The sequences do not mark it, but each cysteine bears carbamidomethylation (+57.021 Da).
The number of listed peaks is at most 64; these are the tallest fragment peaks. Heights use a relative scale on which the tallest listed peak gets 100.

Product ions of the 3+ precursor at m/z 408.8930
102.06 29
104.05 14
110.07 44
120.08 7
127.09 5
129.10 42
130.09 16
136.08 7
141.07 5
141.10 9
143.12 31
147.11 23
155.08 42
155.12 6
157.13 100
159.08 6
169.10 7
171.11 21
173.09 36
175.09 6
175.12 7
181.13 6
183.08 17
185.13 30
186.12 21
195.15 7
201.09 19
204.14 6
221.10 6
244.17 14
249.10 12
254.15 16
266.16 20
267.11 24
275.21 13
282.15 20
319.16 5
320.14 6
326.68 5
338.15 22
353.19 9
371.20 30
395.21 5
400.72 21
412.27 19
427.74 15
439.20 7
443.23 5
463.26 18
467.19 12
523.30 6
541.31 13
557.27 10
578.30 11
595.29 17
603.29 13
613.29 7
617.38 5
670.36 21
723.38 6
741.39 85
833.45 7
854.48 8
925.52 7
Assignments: {"147.11": "y1 +K", "275.21": "y2 +K", "412.27": "y3 +H", "541.31": "y4 +E", "670.36": "y5 +E", "741.39": "y6 +A", "371.20": "y6²⁺", "854.48": "y7 +I", "427.74": "y7²⁺", "925.52": "y8 +A", "463.26": "y8²⁺", "201.09": "b2 +EA", "129.10": "y1-H2O", "130.09": "y1-NH3", "523.30": "y4-H2O", "326.68": "y5-H2O²⁺", "723.38": "y6-H2O", "183.08": "b2-H2O", "282.15": "b3-H2O", "353.19": "b4-H2O", "102.06": "a1", "173.09": "a2", "143.12": "internal-AV-CO", "157.13": "internal-AI-CO", "171.11": "internal-AV", "185.13": "internal-AI", "249.10": "internal-EH-H2O", "266.16": "internal-HK", "267.11": "internal-EH", "395.21": "internal-EHK", "467.19": "internal-AEEH", "110.07": "Imm-H"}
Sequence: EAVAIAEEHKK - high
PTMs: none
Chemical formula: C53H89N15O18
Monoisotopic mass: 1223.6510 Da
Mass error: +5.0 ppm
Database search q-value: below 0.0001
Precursor neutral mass: 1223.657 Da

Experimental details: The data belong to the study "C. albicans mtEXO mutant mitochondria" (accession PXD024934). The sample originates from Candida albicans. Experimental condition: material: isolated mitochondria; extract: FASP trypsin digest. Proteolysis: trypsin. The peptide ions were fragmented by HCD; the mass spectrometer was LTQ Orbitrap Elite.